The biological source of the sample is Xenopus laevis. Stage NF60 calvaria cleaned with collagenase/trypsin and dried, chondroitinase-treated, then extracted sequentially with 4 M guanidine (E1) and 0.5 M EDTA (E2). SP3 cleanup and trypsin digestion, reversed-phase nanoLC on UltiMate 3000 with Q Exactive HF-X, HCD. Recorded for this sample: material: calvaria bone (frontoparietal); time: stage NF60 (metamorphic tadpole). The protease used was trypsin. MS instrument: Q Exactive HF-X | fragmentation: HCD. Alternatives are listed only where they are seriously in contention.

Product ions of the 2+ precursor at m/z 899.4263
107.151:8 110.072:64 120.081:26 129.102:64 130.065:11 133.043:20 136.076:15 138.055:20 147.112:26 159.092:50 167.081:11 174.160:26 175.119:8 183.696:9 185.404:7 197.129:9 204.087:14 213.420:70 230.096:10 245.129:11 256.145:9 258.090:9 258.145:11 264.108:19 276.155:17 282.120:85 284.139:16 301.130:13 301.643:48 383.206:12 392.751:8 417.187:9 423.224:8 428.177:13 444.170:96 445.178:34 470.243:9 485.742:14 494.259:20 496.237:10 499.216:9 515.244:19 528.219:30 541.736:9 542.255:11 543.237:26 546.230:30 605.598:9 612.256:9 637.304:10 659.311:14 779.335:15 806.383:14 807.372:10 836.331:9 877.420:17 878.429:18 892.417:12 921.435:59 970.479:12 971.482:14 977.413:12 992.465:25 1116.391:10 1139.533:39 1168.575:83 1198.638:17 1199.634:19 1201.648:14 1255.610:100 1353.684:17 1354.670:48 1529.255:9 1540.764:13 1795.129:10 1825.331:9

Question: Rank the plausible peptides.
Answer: {"SGHYTLFAPTNDAFEK": "99%"}

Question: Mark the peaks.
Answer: 110.072 (Imm-H); 120.081 (Imm-F); 129.102 (y1-H2O); 136.076 (Imm-Y); 147.112 (y1); 258.145 (y2-H2O); 264.108 (b3-H2O); 276.155 (y2); 282.120 (b3); 417.187 (a4); 423.224 (y3); 428.177 (int PTND); 445.178 (b4); 494.259 (y4); 499.216 (int PTNDA); 528.219 (b5-H2O); 546.230 (b5); 659.311 (b6); 806.383 (b7); 877.420 (b8); 878.429 (b8 isotope); 921.435 (y8); 992.465 (y9); 1139.533 (y10)